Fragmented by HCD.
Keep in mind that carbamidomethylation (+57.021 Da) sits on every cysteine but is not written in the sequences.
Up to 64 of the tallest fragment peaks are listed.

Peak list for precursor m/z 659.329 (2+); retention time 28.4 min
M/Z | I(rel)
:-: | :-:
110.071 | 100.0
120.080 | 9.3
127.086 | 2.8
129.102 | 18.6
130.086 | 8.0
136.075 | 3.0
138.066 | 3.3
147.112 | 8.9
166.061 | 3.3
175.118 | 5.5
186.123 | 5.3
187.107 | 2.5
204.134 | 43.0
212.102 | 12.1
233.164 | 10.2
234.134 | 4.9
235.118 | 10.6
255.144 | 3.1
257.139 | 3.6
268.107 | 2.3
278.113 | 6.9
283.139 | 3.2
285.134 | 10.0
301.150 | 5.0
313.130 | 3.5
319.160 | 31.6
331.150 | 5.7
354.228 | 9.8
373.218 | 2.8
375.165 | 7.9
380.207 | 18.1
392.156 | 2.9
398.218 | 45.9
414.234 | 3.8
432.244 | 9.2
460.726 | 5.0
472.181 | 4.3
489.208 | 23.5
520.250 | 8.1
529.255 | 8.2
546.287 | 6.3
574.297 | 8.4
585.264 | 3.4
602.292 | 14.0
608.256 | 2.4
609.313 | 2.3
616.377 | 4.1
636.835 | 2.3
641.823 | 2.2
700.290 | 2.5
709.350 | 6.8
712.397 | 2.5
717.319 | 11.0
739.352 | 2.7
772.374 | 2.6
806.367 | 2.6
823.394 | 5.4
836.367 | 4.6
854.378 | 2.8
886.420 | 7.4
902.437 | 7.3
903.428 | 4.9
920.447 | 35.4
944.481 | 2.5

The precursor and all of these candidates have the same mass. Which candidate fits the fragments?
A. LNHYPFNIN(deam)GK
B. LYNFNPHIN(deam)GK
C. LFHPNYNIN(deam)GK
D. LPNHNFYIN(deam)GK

Answer: C (LFHPNYNIN(deam)GK).

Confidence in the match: almost certain
Interpreted peaks: 110.071 (imm(H)), 120.080 (imm(F)), 129.102 (y1-18), 130.086 (y1-17), 136.075 (imm(Y)), 147.112 (y1), 186.123 (y2-18), 187.107 (y2-17), 204.134 (y2), 212.102 (int(PN)), 233.164 (a2), 235.118 (int(HP)), 257.139 (int(FH-28)), 278.113 (int(NY)), 285.134 (int(FH)), 301.150 (y3-18), 319.160 (y3), 375.165 (int(PNY)), 380.207 (b3-18), 392.156 (int(NYN)), 398.218 (b3), 414.234 (y4-18), 432.244 (y4), 460.726 (y8(2+)), 489.208 (int(PNYN)), 529.255 (y9(2+)), 546.287 (y5), 602.292 (int(PNYNI)), 609.313 (b5), 709.350 (y6), 717.319 (int(PNYNIN(deam))), 772.374 (b6), 806.367 (y7-17), 823.394 (y7), 886.420 (b7), 920.447 (y8)